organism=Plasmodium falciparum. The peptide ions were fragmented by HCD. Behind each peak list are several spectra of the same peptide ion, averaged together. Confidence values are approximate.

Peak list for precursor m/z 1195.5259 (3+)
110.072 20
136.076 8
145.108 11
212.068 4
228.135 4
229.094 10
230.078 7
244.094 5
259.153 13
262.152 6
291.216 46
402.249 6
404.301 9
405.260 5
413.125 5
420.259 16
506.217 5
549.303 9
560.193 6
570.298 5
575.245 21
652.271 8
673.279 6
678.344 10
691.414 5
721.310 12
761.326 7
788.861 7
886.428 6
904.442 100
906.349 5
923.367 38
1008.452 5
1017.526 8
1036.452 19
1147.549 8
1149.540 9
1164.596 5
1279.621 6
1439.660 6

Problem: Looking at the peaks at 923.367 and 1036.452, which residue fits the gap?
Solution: The step is 113.085; leucine or isoleucine (L/I) has residue mass 113.084 and matches it.

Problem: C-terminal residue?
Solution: The residue is lysine (K).

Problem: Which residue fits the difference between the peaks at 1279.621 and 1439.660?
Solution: Peak-to-peak difference 160.039; matches cysteine (C) with carbamidomethylation, residue mass 160.031.

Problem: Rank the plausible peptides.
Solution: [iTRAQ4plex]-NSC[Carbamidomethyl]TNSDILNNDDNSSIHC[Carbamidomethyl]DFIPEEEEK[iTRAQ4plex] [99%]

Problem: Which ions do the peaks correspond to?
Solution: y1 +K[iTRAQ4plex] (291.216), y2 +E (420.259), y3 +E (549.303), y4 +E (678.344), y6 +PE (904.442), y7 +I (1017.526), y8 +F (1164.596), y9 +D (1279.621), y10 +C[Carbamidomethyl] (1439.660), y11(2+) +H (788.861), b1 +[iTRAQ4plex]-N (259.153), b3 +SC[Carbamidomethyl] (506.217), b5 +TN (721.310), b7 +SD (923.367), b8 +I (1036.452), b9 +L (1149.540), y2-18 (402.249), y6-18 (886.428), b7-17 (906.349), a8 (1008.452), int LN (228.135), int NN (229.094), int ND (230.078), int HC[Carbamidomethyl]D (413.125), int HC[Carbamidomethyl]DF (560.193), H immonium (110.072), whole tag (145.108)